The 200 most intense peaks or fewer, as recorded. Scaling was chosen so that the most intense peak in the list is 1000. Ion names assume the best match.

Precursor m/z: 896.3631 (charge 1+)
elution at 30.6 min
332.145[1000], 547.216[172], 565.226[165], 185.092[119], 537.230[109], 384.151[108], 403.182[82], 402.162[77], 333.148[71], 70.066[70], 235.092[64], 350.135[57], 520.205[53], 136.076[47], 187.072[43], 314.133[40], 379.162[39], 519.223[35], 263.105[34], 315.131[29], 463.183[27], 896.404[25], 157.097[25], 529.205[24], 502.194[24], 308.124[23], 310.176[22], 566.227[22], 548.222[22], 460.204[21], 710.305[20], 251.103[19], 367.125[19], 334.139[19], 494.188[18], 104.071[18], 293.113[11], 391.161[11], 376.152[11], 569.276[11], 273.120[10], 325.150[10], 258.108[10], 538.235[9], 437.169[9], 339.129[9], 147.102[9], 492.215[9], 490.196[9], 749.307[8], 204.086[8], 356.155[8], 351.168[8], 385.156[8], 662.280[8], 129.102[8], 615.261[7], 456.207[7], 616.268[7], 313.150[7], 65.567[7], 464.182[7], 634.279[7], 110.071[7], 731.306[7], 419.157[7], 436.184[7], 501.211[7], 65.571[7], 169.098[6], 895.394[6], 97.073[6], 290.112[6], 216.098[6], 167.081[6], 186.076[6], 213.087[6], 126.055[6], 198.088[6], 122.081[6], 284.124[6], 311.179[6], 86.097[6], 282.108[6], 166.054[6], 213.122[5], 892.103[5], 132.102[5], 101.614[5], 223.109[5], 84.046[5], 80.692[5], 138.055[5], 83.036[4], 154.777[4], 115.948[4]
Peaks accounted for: y2 (235.09); y3 (332.15); y4 (403.18); y5 (460.20); y7 (710.31); b2 (187.07); b3 (350.14); b4 (437.17); b5 (494.19); b6 (565.23); b7 (662.28); b8 (749.31); y3-18 (314.13); b4-18 (419.16); b6-18 (547.22); b8-18 (731.31); a6 (537.23); a7 (634.28); internal-PS-28 (157.10); internal-PS-18 (167.08); internal-AP (169.10); internal-PS (185.09); internal-SGA-18 (198.09); internal-SGA (216.10); internal-YS-28 (223.11); internal-YS (251.10); internal-YSG-18 (290.11); internal-EY (293.11); internal-YSG (308.12); internal-SGAP (313.15); internal-YSGA (379.16); imm. P (70.07); imm. E-18 (84.05); imm. Y (136.08); y3 isotope (333.15); a6 isotope (538.24); b6-18 isotope (548.22); b6 isotope (566.23)
Candidate: GEYSGAPSE, 99%
Molecular formula: C37H53N9O17; Calculated monoisotopic mass: 895.3559 Da; Error: -0.1 ppm; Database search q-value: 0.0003; Precursor neutral mass: 895.356 Da; Order not shown by the fragments: G1-E2

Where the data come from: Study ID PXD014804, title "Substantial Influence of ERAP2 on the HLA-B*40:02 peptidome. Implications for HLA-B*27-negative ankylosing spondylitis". Sample organism: Homo sapiens. Sample details: strain: HMy2.C1R transfected with HLA-B*40:02; material: B lymphoblastoid cells; extract: HLA class I-bound peptides (W6/32 immunoaffinity, acid elution). Enzyme field: none; sample not digested. For these measurements the instrument was Q Exactive and fragmentation was done by HCD.